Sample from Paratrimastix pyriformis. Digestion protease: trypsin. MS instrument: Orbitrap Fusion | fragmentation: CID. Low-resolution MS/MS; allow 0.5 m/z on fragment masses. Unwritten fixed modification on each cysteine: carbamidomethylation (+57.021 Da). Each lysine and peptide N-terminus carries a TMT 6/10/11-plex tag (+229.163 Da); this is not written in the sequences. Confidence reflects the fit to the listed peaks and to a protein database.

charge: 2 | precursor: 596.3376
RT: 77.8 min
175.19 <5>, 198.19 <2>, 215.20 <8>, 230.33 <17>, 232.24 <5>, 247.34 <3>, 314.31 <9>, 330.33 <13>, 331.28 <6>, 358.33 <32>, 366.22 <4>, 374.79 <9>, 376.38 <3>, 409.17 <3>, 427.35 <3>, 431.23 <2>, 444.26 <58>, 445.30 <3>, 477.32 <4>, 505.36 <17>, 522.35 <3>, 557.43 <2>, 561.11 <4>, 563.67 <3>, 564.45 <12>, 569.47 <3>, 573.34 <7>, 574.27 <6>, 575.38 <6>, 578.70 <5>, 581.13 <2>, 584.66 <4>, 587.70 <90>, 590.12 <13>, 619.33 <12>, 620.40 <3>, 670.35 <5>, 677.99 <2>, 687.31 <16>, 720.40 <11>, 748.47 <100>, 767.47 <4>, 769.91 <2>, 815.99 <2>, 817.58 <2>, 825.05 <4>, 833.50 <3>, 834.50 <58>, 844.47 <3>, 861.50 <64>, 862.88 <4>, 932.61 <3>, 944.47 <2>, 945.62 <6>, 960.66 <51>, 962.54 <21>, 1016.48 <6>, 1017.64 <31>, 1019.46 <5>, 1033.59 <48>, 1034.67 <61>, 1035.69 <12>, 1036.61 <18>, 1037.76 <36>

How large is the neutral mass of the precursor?
The calculation (m/z − 1.00728) × 2 returns 1190.661 Da.

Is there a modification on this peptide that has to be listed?
Negative.

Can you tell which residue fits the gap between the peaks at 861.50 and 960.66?
They sit 99.16 apart, and that matches valine (V) (residue mass 99.07).

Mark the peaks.
175.19 is y1, 215.20 is y2-NH3, 232.24 is y2, 314.31 is y3-NH3, 330.33 is a1, 331.28 is y3, 358.33 is b1, 427.35 is y4-NH3, 444.26 is y4, 445.30 is y4 isotope, 477.32 is a2, 505.36 is b2, 573.34 is y5, 587.70 is precursor-H2O++, 619.33 is b3, 620.40 is b3 isotope, 670.35 is y6-NH3, 687.31 is y6, 720.40 is a4, 748.47 is b4, 833.50 is a5, 834.50 is y7, 844.47 is b5-NH3, 861.50 is b5, 932.61 is a6, 960.66 is b6, 1017.64 is b7

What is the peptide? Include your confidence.
QFNELVGR
Assignment confidence: very high, 99%
Other candidates: none found

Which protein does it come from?
Maspardin (PAPYR_4260, A0ABQ8UPT6), residues 70 to 77.

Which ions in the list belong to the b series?
b1, b2, b3, b4, b5, b6 and b7.